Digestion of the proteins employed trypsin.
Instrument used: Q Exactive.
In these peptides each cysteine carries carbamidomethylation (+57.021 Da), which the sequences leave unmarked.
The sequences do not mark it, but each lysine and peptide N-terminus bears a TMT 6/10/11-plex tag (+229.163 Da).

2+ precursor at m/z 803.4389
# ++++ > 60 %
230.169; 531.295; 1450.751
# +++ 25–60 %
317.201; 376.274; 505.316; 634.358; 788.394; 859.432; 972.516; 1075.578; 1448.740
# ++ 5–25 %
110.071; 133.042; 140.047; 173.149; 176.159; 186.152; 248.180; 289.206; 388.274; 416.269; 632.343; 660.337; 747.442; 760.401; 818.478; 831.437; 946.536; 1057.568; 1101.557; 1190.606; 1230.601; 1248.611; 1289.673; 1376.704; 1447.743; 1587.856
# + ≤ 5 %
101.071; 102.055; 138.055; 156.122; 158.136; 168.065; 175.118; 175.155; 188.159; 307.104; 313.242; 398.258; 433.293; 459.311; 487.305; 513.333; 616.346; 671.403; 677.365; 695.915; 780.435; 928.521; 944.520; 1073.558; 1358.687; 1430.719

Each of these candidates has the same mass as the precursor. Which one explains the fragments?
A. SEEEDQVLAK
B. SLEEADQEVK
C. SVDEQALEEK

Choice C, SVDEQALEEK.

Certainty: near certain
Marked peaks: 101.071 imm Q | 102.055 imm E | 230.169 intact tag | 289.206 a1 | 317.201 b1 | 376.274 y1 | 388.274 a2 | 398.258 b2-H2O | 416.269 b2 | 487.305 y2-H2O | 505.316 y2 | 531.295 b3 | 616.346 y3-H2O | 632.343 a4 | 634.358 y3 | 660.337 b4 | 747.442 y4 | 760.401 a5 | 788.394 b5 | 818.478 y5 | 831.437 a6 | 859.432 b6 | 928.521 y6-H2O | 944.520 a7 | 946.536 y6 | 972.516 b7 | 1057.568 y7-H2O | 1073.558 a8 | 1075.578 y7 | 1101.557 b8 | 1190.606 y8 | 1230.601 b9 | 1289.673 y9